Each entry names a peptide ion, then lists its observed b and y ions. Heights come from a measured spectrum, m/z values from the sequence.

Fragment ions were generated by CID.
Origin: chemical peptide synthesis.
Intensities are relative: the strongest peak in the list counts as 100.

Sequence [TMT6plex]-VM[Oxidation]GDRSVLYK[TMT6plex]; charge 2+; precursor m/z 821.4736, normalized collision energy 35
[497.816, 67] [y6²⁺]|[583.840, 67] [y8²⁺]|[648.322, 33] [b4]|[994.625, 100] [y6]

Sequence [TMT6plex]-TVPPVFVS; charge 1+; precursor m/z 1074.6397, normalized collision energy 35
[331.218, 6] [b1]|[430.286, 30] [b2]|[527.339, 1] [b3]|[548.308, 2] [y5]|[645.361, 100] [y6]
[723.460, 18] [b5]|[744.429, 8] [y7]|[870.529, 30] [b6]|[969.597, 49] [b7]

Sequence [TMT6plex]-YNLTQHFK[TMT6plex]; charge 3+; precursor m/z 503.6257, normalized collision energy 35
[330.705, 38] [y3²⁺]|[376.276, 56] [y1]|[393.234, 3] [b1]|[394.734, 2] [y4²⁺]|[445.258, 4] [y5²⁺]
[493.766, 23] [b6²⁺]|[507.276, 8] [b2]|[523.344, 100] [y2]|[558.822, 4] [y7²⁺]|[567.301, 10] [b7²⁺]
[620.361, 20] [b3]|[660.403, 38] [y3]|[721.408, 20] [b4]|[788.462, 3] [y4]|[849.467, 52] [b5]
[986.526, 1] [b6]

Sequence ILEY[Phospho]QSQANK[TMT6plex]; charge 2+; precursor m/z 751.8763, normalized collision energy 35
[227.175, 4] [b2]|[356.218, 7] [b3]|[376.276, 46] [y1]|[452.756, 2] [y6²⁺]|[490.319, 85] [y2]
[561.356, 100] [y3]|[574.271, 6] [y7²⁺]|[599.248, 22] [b4]|[638.792, 26] [y8²⁺]|[689.414, 44] [y4]
[695.334, 15] [y9²⁺]|[727.306, 37] [b5]|[776.446, 84] [y5]|[814.338, 10] [b6]|[904.505, 42] [y6]
[942.397, 27] [b7]|[1013.434, 32] [b8]|[1127.477, 24] [b9]|[1147.535, 24] [y7]|[1276.577, 5] [y8]